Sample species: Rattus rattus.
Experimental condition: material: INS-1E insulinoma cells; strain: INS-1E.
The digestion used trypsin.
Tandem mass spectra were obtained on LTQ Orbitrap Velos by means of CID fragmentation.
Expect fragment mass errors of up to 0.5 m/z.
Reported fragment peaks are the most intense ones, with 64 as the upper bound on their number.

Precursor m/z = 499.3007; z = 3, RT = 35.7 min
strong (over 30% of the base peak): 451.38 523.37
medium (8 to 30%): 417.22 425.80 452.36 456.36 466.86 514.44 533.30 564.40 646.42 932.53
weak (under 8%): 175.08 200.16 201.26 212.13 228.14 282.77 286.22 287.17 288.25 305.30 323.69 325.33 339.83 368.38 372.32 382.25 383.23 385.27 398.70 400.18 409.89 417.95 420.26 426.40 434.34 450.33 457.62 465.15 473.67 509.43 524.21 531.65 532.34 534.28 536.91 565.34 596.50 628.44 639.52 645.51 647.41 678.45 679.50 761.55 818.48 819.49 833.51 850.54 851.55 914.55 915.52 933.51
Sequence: [iTRAQ8plex]-EVIN[Deamidated]GNIK[iTRAQ8plex]
Match confidence: confident, 98%
Runners-up: -
Modifications: an iTRAQ 8-plex tag on the N-terminus, deamidation on N4 and an iTRAQ 8-plex tag on K8 | Elemental formula: C52[13C]14H114N16[15N]2O20 | Monoisotopic mass: 1494.8867 Da | Mass error: -4.3 ppm | Matched intensity: 79% | Cleavages seen: 5 of 7 | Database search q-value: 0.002 | Protein: Eukaryotic translation initiation factor 3 subunit G (Eif3g, Q5RK09) | Location: 58-65 | Precursor neutral mass: 1494.880 Da | Residues the ladder does not order: E1-V2, N4-G5
Annotation: [(451.38, "y1"), (564.40, "y2"), (282.77, "y2(2+)"), (678.45, "y3"), (339.83, "y3(2+)"), (850.54, "y5"), (425.80, "y5(2+)"), (533.30, "b2"), (646.42, "b3"), (818.48, "b5"), (932.53, "b6"), (466.86, "b6(2+)"), (523.37, "b7(2+)"), (833.51, "y5-17"), (914.55, "b6-18"), (514.44, "b7-18(2+)"), (417.22, "y5-17(2+) or y5-18(2+)"), (452.36, "y1 13C"), (534.28, "b2 13C"), (565.34, "y2 13C"), (647.41, "b3 13C"), (679.50, "y3 13C"), (819.49, "b5 13C"), (851.55, "y5 13C"), (933.51, "b6 13C")]